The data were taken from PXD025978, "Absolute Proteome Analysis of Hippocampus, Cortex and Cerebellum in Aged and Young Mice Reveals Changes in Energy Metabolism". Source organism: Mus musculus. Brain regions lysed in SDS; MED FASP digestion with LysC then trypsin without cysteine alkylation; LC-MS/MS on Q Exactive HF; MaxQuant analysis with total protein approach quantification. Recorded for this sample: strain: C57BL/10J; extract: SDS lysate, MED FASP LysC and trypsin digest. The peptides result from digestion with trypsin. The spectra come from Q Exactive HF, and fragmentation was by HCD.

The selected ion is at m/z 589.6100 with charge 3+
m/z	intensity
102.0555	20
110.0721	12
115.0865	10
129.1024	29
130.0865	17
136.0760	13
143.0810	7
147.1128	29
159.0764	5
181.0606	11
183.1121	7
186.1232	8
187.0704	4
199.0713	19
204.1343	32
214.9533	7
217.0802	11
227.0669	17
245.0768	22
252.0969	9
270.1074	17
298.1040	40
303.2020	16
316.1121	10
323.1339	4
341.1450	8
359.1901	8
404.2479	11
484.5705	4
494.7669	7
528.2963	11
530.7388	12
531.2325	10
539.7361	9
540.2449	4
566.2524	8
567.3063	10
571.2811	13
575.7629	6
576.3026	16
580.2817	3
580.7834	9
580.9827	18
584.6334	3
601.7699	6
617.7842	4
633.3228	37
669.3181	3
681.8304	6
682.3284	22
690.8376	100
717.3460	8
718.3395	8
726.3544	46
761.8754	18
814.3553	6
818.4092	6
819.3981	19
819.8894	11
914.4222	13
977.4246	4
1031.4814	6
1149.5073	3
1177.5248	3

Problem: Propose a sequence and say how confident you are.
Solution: EDAAN(+0.98)NYARGHYTVGK
Posterior probability: 95%
Competing matches: none found

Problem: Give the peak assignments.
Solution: 147.11 = y(1), 204.13 = y(2), 303.20 = y(3), 404.25 = y(4), 567.31 = y(5), 494.77 = y(9)(2+), 576.30 = y(10)(2+), 633.32 = y(11)(2+), 690.84 = y(12)(2+), 726.35 = y(13)(2+), 484.57 = y(13)(3+), 761.88 = y(14)(2+), 819.40 = y(15)(2+), 245.08 = b(2), 316.11 = b(3), 129.10 = y(1)-H2O, 130.09 = y(1)-NH3, 186.12 = y(2)-H2O, 681.83 = y(12)-H2O(2+), 682.33 = y(12)-NH3(2+), 717.35 = y(13)-H2O(2+), 227.07 = b(2)-H2O, 298.10 = b(3)-H2O, 102.06 = a(1), 217.08 = a(2), 115.09 = int. AA-CO, 143.08 = int. AA, 159.08 = int. DA-CO, 187.07 = int. DA, 110.07 = Imm-H, 136.08 = Imm-Y